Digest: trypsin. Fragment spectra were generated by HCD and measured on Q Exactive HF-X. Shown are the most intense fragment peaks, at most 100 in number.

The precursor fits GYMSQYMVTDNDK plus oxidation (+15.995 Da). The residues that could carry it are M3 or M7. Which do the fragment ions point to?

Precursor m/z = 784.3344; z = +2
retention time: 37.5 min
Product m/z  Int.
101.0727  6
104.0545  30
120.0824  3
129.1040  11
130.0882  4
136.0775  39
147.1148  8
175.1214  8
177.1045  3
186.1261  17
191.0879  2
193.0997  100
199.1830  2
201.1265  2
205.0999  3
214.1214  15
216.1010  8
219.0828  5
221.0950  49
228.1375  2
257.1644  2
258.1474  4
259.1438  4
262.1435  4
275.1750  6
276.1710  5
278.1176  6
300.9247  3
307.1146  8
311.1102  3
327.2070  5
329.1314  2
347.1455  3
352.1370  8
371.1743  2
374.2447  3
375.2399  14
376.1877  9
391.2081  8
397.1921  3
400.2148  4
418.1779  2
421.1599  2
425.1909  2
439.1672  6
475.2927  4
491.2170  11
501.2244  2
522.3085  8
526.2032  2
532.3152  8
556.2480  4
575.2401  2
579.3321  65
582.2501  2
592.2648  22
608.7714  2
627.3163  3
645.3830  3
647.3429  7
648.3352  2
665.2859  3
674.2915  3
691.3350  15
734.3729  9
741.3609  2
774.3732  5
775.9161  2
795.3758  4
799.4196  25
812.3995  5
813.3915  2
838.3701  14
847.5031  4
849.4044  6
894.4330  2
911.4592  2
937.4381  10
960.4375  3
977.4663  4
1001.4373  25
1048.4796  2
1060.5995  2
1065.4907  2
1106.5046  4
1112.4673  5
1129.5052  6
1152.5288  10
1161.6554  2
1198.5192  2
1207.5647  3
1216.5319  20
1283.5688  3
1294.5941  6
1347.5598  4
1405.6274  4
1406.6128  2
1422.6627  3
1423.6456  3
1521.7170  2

Judged by y7 at 838.3701, y8 at 1001.4373 and y10 at 1216.5319, the fit is to M7 and not to M3. GYMSQYM[Oxidation]VTDNDK, with M7 as the site.

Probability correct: 99%
Interpreted peaks:
101.0727  immonium Q
104.0545  immonium M
129.1040  y1-H2O
130.0882  y1-NH3
136.0775  immonium Y
147.1148  y1
191.0879  int. MS-CO
193.0997  a2
201.1265  int. VT
216.1010  int. SQ
219.0828  int. MS
221.0950  b2
262.1435  y2
311.1102  int. YM[Oxidation]
329.1314  int. MSQ-H2O
347.1455  int. MSQ
352.1370  b3
376.1877  y3
421.1599  b4-H2O
439.1672  b4
491.2170  y4
501.2244  y8(2+)
526.2032  int. SQYM[Oxidation]
556.2480  y9-H2O(2+)
575.2401  y5-NH3
592.2648  y5
608.7714  y10(2+)
665.2859  y11-H2O(2+)
674.2915  y11(2+)
691.3350  y6
774.3732  y7-CH4SO
838.3701  y7
937.4381  y8-CH4SO
1001.4373  y8
1112.4673  y9-NH3
1129.5052  y9
1152.5288  y10-CH4SO
1198.5192  y10-H2O
1216.5319  y10
1283.5688  y11-CH4SO